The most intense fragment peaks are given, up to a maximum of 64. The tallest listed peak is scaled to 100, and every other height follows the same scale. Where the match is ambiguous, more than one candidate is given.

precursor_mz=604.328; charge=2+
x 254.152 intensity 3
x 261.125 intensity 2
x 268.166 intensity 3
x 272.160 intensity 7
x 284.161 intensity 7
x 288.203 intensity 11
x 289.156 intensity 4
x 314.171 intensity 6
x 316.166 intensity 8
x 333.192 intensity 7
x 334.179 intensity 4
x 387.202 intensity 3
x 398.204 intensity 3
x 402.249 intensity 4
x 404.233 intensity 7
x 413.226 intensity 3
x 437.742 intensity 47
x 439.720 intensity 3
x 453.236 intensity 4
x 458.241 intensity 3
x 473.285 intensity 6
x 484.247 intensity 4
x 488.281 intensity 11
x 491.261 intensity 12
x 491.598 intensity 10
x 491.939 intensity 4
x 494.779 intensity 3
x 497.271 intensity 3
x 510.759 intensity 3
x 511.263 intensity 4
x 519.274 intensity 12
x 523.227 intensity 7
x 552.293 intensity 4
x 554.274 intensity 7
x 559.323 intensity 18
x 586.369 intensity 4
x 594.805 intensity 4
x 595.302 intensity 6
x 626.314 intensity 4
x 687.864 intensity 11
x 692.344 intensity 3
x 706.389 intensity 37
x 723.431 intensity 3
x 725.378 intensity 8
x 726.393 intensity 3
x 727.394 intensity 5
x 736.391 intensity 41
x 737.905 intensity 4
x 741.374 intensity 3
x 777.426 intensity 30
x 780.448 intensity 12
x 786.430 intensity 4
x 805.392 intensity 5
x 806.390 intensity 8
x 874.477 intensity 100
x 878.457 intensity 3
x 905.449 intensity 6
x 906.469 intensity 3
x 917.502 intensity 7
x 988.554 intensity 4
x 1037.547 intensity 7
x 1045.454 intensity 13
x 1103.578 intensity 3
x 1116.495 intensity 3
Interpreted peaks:
874.477 → y8
437.742 → y8(2+)
706.389 → y6
777.426 → y7
559.323 → y5
519.274 → y9(2+)
288.203 → y2
488.281 → y4
316.166 → b3-H2O
1037.547 → y9
314.171 → AEL internal
511.263 → y9-NH3(2+) M+1
334.179 → b3
387.202 → PAFA internal
510.759 → y9-NH3(2+)
458.241 → PAFAA internal
261.125 → YP internal
Putative IDs:
- GLYPAFAAELR: 0.99
PTMs: none
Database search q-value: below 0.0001
Precursor neutral mass: 1206.641 Da
Order taken from the database: G1-L2, A8-E9, L10-R11

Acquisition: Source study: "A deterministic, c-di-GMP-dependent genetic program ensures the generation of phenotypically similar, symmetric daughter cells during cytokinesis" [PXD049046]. Species sampled: Myxococcus xanthus. Experimental condition: material: cells; treatment: biotin 100 µM and cephalexin 35 µg/ml; time: 4 h; medium: 1% CTT liquid medium; extract: streptavidin enrichment of biotinylated proteins, on-bead tryptic digest. The peptides result from digestion with trypsin. The spectra come from Orbitrap Exploris 480, and fragmentation was by HCD.